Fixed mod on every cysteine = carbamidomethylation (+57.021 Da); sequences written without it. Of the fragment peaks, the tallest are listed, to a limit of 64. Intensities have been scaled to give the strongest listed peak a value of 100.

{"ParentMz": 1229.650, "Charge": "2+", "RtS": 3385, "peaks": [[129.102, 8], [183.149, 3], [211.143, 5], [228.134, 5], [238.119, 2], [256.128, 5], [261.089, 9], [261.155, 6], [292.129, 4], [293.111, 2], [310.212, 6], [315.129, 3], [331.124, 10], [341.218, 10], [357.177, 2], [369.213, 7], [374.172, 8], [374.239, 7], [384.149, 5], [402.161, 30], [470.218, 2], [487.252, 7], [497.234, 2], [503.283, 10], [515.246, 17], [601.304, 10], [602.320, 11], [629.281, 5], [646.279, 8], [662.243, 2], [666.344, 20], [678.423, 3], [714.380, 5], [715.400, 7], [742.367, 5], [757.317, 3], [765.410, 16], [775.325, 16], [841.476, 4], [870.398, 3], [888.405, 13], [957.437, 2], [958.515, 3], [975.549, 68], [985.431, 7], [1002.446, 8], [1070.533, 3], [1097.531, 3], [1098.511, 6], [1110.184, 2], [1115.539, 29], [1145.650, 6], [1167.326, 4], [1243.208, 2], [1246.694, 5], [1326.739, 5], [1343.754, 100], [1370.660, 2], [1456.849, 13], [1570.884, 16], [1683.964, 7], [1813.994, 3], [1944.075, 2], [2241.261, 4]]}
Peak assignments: {"y2": 261.155, "y3": 374.239, "y4": 503.283, "y5": 666.344, "y6": 765.410, "y8": 975.549, "y10": 1145.650, "y11": 1246.694, "y12": 1343.754, "y13": 1456.849, "y14": 1570.884, "y15": 1683.964, "b3": 331.124, "b4": 402.161, "b5": 515.246, "b6": 646.279, "b7": 775.325, "b8": 888.405, "b9": 1002.446, "b10": 1115.539, "b13": 1370.660, "y1-H2O": 129.102, "y8-NH3": 958.515, "y12-NH3": 1326.739, "b4-H2O": 384.149, "b5-H2O": 497.234, "b7-H2O": 757.317, "b8-H2O": 870.398, "b9-NH3": 985.431, "b10-H2O": 1097.531, "b10-NH3": 1098.511, "a5": 487.252, "int(LP-CO)": 183.149, "int(LP)": 211.143, "int(LN)": 228.134, "int(PTG-H2O)": 238.119, "int(PTG)": 256.128, "int(ME)": 261.089, "int(YE)": 293.111, "int(PIV)": 310.212, "int(DQA)": 315.129, "int(LNL)": 341.218, "int(ELN)": 357.177, "int(LPTG)": 369.213, "int(IME)": 374.172, "int(PIVYE)": 602.320, "int(PIVYEL)": 715.400}
Sequence: SDQAIMELNLPTGIPIVYELNK
Match confidence: 99%
Chemical formula: C110H180N26O35S; Calculated mass: 2457.2825 Da; Protein's organism: Homo sapiens; Measured neutral mass: 2457.285 Da

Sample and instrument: Organism(s): Homo sapiens. Fragmented by HCD.